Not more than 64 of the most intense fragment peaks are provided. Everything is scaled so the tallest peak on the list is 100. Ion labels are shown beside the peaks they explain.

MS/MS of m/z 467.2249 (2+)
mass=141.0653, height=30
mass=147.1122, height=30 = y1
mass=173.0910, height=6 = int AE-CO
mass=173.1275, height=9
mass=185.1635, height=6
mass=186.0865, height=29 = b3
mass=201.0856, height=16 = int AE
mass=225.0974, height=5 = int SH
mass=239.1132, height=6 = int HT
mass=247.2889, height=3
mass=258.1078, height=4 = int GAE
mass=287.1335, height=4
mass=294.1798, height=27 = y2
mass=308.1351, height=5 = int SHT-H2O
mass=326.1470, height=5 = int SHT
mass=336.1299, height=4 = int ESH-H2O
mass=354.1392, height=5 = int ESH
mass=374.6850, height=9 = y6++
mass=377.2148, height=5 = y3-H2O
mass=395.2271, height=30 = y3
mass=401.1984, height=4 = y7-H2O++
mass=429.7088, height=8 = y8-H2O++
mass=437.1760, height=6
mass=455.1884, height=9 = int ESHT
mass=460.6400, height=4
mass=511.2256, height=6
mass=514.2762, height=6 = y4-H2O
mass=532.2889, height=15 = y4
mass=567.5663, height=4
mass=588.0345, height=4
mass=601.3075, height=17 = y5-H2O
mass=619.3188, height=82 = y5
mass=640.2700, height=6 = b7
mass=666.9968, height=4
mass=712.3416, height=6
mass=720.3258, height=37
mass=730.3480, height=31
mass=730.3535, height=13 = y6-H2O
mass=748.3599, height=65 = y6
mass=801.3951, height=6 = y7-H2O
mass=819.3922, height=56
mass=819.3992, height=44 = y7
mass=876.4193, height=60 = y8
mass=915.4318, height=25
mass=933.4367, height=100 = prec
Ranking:
1. GGAESHTFK (confidence 99%)
Elemental formula: C40H60N12O14
Calculated monoisotopic mass: 932.4352 Da
Explained intensity: 72%
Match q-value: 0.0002
Taxon: Homo sapiens
Observed mass: 932.435 Da
Stretches of unproven order: none

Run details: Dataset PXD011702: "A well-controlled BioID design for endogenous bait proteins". Sample species: Homo sapiens. The digestion used trypsin. The measurements were made on Q Exactive. Where isotope peaks gave a fragment's charge, it was converted to its singly charged m/z.